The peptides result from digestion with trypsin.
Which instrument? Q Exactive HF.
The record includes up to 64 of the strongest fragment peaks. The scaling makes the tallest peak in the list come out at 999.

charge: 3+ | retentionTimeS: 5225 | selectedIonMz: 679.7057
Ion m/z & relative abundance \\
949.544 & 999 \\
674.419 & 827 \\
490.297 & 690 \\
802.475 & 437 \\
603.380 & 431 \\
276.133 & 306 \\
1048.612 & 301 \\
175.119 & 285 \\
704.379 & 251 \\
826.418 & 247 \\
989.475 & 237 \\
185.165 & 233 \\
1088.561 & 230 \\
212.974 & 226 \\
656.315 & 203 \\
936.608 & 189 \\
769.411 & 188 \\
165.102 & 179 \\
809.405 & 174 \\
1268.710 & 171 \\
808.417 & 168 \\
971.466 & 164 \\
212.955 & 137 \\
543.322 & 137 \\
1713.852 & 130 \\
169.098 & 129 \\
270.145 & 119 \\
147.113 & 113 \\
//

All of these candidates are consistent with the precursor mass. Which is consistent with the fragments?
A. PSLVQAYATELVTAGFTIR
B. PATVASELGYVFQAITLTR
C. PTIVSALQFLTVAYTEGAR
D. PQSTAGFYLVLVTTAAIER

B, namely PATVASELGYVFQAITLTR. Matching the b and y ions to the spectrum gives 1 for A, 12 for B, 1 for C and 1 for D.

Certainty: 0.99
Explained peaks:
* 175.12 = y_1
* 490.30 = y_4
* 603.38 = y_5
* 674.42 = y_6
* 802.48 = y_7
* 949.54 = y_8
* 1048.61 = y_9
* 1268.71 = y_11
* 169.10 = b_2
* 270.15 = b_3
* 769.41 = b_8
* 1088.56 = b_11
* 808.42 = b_9-18
* 276.13 = FQ internal